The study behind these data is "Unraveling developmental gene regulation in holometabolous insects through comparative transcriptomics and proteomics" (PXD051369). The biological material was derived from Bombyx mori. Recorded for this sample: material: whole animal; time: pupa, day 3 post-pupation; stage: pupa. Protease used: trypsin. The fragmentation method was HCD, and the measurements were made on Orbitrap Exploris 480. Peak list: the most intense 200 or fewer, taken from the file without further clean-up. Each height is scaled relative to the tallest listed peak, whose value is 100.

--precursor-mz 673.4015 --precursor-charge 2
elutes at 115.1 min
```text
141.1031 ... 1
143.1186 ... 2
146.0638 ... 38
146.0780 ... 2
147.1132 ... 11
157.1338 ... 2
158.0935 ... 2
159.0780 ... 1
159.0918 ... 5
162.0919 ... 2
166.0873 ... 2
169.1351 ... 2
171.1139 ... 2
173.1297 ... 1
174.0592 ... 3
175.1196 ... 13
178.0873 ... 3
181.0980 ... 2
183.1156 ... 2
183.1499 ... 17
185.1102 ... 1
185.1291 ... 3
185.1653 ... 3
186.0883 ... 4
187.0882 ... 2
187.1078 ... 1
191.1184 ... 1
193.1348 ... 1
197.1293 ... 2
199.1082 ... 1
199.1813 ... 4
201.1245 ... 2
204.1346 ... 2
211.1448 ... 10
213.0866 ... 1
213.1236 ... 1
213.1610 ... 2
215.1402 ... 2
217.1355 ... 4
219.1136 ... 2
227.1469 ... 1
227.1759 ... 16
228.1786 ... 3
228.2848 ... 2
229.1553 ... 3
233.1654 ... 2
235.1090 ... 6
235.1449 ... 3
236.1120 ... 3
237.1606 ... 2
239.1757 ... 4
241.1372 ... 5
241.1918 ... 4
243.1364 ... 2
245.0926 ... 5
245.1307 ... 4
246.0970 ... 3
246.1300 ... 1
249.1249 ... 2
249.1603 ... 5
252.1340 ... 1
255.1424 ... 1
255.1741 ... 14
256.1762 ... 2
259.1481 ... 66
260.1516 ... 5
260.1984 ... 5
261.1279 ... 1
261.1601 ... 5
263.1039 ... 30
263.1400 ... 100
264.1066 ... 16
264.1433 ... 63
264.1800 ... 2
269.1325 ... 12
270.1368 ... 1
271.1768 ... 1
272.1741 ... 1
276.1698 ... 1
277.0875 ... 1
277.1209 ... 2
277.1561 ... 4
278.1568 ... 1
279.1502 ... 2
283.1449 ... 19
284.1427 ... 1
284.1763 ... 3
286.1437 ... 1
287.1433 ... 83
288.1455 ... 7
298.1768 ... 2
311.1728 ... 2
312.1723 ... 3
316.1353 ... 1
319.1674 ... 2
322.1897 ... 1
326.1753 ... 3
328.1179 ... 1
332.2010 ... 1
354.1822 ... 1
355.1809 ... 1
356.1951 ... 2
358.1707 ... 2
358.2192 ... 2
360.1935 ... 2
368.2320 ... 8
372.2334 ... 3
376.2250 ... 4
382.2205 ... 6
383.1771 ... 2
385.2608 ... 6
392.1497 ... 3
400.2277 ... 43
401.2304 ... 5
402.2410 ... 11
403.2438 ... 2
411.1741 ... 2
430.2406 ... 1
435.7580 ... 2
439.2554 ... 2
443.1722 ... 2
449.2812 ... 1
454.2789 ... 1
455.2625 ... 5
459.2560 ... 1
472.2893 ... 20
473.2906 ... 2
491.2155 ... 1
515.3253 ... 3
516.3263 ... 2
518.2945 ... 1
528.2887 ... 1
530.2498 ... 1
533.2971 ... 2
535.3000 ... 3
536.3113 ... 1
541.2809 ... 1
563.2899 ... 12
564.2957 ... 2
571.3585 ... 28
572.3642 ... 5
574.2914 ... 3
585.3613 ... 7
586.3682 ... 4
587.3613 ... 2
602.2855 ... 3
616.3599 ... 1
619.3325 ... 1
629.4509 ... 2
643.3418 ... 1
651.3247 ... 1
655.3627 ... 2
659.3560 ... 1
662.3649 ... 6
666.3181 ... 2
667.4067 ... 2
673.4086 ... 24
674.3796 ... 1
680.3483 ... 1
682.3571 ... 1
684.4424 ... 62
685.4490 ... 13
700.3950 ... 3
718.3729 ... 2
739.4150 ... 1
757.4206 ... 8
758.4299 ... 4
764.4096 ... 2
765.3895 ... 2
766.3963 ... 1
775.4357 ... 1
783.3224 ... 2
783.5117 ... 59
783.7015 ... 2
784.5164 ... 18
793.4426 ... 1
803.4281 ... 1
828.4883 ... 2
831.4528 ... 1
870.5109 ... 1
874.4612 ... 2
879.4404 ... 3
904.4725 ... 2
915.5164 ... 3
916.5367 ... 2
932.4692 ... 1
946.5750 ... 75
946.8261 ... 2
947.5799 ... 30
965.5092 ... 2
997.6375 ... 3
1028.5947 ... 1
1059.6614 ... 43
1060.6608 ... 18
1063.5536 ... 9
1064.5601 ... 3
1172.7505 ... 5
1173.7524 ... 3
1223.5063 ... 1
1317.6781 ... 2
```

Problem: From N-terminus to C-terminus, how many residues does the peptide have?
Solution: 11 residues.

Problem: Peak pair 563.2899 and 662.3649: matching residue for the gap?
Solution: A residue mass of 99.0684, that of valine (V), matches the observed gap of 99.0750.

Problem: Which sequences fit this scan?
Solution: [+26.0157]-M[+15.9949]LLYVIVSPLR
Confidence: 0.90
Alternatives: n/a

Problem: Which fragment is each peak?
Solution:
* 175.1196 = y1
* 385.2608 = y3
* 472.2893 = y4
* 571.3585 = y5
* 684.4424 = y6
* 783.5117 = y7
* 946.5750 = y8
* 1059.6614 = y9
* 1172.7505 = y10
* 174.0592 = b1
* 287.1433 = b2
* 400.2277 = b3
* 563.2899 = b4
* 662.3649 = b5
* 158.0935 = y1-17
* 271.1768 = y2-17
* 368.2320 = y3-17
* 454.2789 = y4-18
* 455.2625 = y4-17
* 269.1325 = b2-18
* 382.2205 = b3-18
* 146.0638 = a1
* 259.1481 = a2
* 372.2334 = a3
* 535.3000 = a4
* 183.1499 = internal-PL-28
* 185.1653 = internal-VI-28
* 187.1078 = internal-VS
* 199.1813 = internal-LL-28
* 211.1448 = internal-PL
* 213.1610 = internal-VI
* 227.1759 = internal-LL
* 235.1449 = internal-YV-28
* 249.1603 = internal-LY-28
* 263.1400 = internal-YV
* 277.1561 = internal-LY
* 298.1768 = internal-SPL
* 376.2250 = internal-LYV
* 228.1786 = internal-LL 13C
* 260.1516 = a2 13C
* 270.1368 = b2-18 13C
* 278.1568 = internal-LY 13C
* 288.1455 = b2 13C
* 401.2304 = b3 13C
* 473.2906 = y4 13C
* 564.2957 = b4 13C
* 572.3642 = y5 13C
* 685.4490 = y6 13C
* 784.5164 = y7 13C
* 947.5799 = y8 13C
* 1060.6608 = y9 13C
* 1173.7524 = y10 13C